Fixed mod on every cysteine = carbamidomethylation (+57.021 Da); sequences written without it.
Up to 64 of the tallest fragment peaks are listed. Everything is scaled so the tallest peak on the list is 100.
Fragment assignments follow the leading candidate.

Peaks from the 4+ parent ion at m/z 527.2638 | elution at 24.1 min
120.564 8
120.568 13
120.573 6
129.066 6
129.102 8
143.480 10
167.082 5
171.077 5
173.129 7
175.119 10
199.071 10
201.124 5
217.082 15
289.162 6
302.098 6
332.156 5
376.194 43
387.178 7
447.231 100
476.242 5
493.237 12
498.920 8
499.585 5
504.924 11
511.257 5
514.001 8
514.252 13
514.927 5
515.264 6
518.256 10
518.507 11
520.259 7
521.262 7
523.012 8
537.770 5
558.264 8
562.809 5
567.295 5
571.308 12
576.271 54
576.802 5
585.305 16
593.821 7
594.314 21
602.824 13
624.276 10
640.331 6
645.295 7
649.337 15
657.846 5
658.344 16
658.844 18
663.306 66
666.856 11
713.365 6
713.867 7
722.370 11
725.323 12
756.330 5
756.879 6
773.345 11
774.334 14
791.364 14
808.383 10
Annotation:
m/z 447.23: y4
m/z 663.31: y6
m/z 576.27: y5
m/z 376.19: y3
m/z 594.31: b10^2
m/z 658.84: b11^2+i
m/z 658.34: b11^2
m/z 585.31: b10-H2O^2
m/z 649.34: b11-H2O^2
m/z 217.08: int(SE)
m/z 791.36: y7
m/z 774.33: y7-NH3
m/z 722.37: b12^2
m/z 199.07: int(SE-H2O)
m/z 175.12: y1
m/z 558.26: y5-H2O
m/z 387.18: y7-H2O^2
m/z 173.13: int(SL-CO)
m/z 645.30: y6-H2O
m/z 713.87: b12-H2O^2+i
m/z 289.16: y2
m/z 713.37: b12-H2O^2
m/z 756.88: b13-H2O^2
m/z 537.77: b9^2
m/z 332.16: y6^2
m/z 201.12: int(SL)
Candidate: EEKEKELTSLQQSEASNR (0.99)
Chemical formula: C85H144N26O36
Monoisotopic mass: 2105.0237 Da
Matched intensity: 62%
Bond coverage: 9 of 17
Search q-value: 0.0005
Source protein: Mitotic chromosome and X-chromosome-associated protein mix-1 (mix-1, Q09591)
Residues: 926-943

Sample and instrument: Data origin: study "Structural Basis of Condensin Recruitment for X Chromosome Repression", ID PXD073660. Sample origin: Caenorhabditis elegans. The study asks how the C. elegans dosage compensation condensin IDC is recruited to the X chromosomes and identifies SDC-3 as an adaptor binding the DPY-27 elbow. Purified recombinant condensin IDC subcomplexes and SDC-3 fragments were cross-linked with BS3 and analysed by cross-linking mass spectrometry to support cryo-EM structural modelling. Sample conditions: treatment: BS3 cross-linking; dose: 0.5 mM BS3; extract: in-gel trypsin digest of cross-linked bands. The protein sample was treated with trypsin for digestion. The instrument was Orbitrap Ascend.